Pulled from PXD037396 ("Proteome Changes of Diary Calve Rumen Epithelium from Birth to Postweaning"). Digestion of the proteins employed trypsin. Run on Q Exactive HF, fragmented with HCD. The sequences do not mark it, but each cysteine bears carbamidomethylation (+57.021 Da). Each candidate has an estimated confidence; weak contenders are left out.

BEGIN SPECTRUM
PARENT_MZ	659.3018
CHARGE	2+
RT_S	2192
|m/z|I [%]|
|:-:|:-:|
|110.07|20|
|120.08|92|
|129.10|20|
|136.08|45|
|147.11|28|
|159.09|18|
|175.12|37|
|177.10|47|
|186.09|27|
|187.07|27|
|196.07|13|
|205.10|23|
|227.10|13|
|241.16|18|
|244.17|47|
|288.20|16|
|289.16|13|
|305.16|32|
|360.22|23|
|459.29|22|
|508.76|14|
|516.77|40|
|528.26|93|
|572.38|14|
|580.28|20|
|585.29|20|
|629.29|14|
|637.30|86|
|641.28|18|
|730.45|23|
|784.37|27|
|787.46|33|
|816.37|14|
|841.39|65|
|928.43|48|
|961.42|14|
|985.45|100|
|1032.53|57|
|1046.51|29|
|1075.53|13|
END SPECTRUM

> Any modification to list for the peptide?
Negative.

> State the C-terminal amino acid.
It is arginine (R).

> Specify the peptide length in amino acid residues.
Its length is 15 residues.

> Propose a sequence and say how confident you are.
AGGFGSGFGGSFGGR
Reliability: firm

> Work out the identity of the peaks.
y_11	985.45
imm F	120.08
y_7	637.30
y_9	841.39
y_10	928.43
y_1	175.12
y_8	784.37
b_3	186.09
y_6	580.28
y_3	289.16

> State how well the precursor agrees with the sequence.
From the calculated m/z, 659.3022, an error of -0.6 ppm follows.

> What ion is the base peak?
m/z 985.45 is labelled y_11, which refers to the last 11 residues (GSGFGGSFGGR), charge 1+.

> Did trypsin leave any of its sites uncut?
None were missed.

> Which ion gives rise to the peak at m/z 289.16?
Ion y_3 is the peak at m/z 289.16: the last 3 residues (GGR), charge 1+.